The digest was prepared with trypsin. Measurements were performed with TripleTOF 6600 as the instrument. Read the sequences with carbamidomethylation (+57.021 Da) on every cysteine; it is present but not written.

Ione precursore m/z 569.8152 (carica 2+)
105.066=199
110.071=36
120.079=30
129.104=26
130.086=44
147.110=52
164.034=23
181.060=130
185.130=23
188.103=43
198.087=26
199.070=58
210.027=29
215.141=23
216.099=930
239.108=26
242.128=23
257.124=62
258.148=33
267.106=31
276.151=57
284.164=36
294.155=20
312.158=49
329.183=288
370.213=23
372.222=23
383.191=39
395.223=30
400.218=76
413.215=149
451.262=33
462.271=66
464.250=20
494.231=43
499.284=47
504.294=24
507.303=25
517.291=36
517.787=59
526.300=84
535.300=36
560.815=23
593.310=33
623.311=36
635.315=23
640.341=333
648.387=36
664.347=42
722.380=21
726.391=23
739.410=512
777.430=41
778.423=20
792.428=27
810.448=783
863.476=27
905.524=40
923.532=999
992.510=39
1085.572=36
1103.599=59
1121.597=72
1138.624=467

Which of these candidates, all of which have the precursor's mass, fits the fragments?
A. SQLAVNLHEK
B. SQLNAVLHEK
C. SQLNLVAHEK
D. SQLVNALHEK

Selected: A, SQLAVNLHEK.

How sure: 0.99
Explained peaks: 276.151 (y2 +EK), 413.215 (y3 +H), 526.300 (y4 +L), 640.341 (y5 +N), 739.410 (y6 +V), 370.213 (y6++), 810.448 (y7 +A), 923.532 (y8 +L), 462.271 (y8++), 216.099 (b2 +SQ), 329.183 (b3 +L), 400.218 (b4 +A), 499.284 (b5 +V), 863.476 (b8 +NLH), 992.510 (b9 +E), 129.104 (y1-H2O), 130.086 (y1-NH3), 258.148 (y2-H2O), 623.311 (y5-NH3), 722.380 (y6-NH3), 792.428 (y7-H2O), 905.524 (y8-H2O), 517.291 (y9-H2O++), 517.787 (y9-NH3++), 198.087 (b2-H2O), 199.070 (b2-NH3), 312.158 (b3-NH3), 383.191 (b4-NH3), 188.103 (a2), 372.222 (a4), 560.815 (prec-H2O++), 1138.624 (prec), 185.130 (internal-LA), 110.071 (immonium H)